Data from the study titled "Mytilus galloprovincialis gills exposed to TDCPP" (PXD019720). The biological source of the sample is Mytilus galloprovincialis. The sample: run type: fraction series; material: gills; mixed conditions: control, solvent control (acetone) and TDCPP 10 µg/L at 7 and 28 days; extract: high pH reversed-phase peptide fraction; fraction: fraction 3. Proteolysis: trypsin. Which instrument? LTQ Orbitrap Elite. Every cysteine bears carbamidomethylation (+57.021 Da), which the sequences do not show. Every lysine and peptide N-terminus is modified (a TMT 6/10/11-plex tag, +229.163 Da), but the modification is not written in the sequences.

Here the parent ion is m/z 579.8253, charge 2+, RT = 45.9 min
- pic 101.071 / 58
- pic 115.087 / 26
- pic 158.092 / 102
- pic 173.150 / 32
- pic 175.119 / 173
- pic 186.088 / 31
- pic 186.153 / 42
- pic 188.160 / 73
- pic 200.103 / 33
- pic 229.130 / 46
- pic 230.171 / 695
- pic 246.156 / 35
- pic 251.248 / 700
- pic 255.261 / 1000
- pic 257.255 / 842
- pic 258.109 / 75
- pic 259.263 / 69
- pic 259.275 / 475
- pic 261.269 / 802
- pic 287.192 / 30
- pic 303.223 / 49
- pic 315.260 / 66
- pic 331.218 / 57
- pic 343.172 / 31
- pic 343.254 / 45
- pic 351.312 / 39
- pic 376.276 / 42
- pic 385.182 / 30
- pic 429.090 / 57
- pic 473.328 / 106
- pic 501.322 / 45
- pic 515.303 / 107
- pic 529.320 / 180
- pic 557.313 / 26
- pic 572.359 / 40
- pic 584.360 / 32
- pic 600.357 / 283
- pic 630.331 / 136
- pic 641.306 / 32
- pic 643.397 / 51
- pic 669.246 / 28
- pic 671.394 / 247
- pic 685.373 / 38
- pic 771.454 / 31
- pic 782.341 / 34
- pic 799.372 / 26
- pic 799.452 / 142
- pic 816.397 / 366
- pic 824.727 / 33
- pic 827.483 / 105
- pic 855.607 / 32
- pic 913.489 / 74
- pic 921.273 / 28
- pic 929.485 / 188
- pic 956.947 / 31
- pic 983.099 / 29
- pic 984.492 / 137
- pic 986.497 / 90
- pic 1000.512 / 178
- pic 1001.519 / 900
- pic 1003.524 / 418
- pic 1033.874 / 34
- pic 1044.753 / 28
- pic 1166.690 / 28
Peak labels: 175.119 y1, 246.156 y2, 630.331 y6, 816.397 y8, 343.254 b1, 529.320 b3, 600.357 b4, 671.394 b5, 799.452 b6, 913.489 b7, 158.092 y1-NH3, 229.130 y2-NH3, 343.172 y3-NH3, 799.372 y8-NH3, 315.260 a1, 501.322 a3, 572.359 a4, 643.397 a5, 771.454 a6, 101.071 imm. Q, 230.171 cleaved tag
Top candidate: IGEAAQNAR
P(correct): 0.99
Alternatives: none
Molecular formula: C45[13C]4H84N15[15N]O16
Calculated monoisotopic mass: 1157.6356 Da
Matched intensity: 29%
Cleavages seen: 7 of 8
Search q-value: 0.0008
Source protein: Uncharacterized protein (MGAL_10B053530, A0A8B6F1E0)
Position in protein: 87-95
Taxon: Mytilus galloprovincialis
Observed mass: 1157.636 Da
Order taken from the database: G2-E3